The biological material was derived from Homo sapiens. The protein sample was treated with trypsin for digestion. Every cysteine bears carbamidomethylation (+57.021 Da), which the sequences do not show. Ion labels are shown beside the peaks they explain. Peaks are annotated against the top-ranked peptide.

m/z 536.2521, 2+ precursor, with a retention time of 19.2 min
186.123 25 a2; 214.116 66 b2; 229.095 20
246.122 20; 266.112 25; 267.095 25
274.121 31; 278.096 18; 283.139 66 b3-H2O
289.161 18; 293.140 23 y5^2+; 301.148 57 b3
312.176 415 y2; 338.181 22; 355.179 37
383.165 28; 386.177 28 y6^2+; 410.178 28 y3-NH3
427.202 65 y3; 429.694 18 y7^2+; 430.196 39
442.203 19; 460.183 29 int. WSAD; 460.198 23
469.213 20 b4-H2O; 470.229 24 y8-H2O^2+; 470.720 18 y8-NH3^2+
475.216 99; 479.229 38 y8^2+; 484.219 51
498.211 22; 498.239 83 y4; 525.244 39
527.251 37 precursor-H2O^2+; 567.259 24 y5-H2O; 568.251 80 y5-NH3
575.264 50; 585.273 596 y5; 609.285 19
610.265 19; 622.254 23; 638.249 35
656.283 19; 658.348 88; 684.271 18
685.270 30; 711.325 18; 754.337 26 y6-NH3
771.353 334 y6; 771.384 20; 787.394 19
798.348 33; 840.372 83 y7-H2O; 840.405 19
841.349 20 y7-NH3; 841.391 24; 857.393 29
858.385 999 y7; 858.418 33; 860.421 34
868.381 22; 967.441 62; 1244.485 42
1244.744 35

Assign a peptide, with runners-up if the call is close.
NVSWSADHR (firm, 99%)

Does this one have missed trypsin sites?
The peptide contains none.

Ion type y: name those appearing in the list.
y2, y3, y4, y5, y6, y7 and y8.